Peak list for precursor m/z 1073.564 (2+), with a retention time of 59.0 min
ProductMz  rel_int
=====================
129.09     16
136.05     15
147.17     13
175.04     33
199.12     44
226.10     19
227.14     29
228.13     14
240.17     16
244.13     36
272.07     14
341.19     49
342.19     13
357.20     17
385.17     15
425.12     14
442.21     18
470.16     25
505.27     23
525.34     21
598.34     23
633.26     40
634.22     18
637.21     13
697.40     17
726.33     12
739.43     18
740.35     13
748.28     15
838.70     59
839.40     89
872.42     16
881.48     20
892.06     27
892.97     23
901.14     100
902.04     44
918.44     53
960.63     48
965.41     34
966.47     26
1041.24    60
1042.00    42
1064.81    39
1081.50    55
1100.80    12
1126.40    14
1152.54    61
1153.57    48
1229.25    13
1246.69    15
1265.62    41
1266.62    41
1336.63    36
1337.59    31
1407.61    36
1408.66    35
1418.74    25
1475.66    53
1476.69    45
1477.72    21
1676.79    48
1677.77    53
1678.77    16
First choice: IINEPTAAALAYGLDKGTGN(+0.98)R
Assignment confidence: 85%
Alternatives: -
Formula: C93H152N26O32; Calculated monoisotopic mass: 2145.1066 Da; Intensity explained: 54%; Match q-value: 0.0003
Peak identities: y1 +R at 175.04, y5 at 505.27, y6 +K at 633.26, y7 +D at 748.28, y9 +GL at 918.44, y10 +Y at 1081.50, y11 +A at 1152.54, y12 +L at 1265.62, y13 +A at 1336.63, y14 +A at 1407.61, y17 +PTA at 1676.79, y17²⁺ at 839.40, y19²⁺ +NE at 960.63, b2 +II at 227.14, b3 +N at 341.19, b4 +E at 470.16, b7 +PTA at 739.43, b9 +AA at 881.48, y2-H2O at 272.07, a2 at 199.12, a4 at 442.21, precursor-H2O²⁺ at 1064.81, immonium Y at 136.05, y6 isotope at 634.22, y11 isotope at 1153.57, y12 isotope at 1266.62, y13 isotope at 1337.59, y14 isotope at 1408.66, y17 isotope at 1677.77

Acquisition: Peptides were generated by digestion with trypsin. Run on Orbitrap Fusion, fragmented with HCD. Fragment m/z values are accurate only to about 0.5.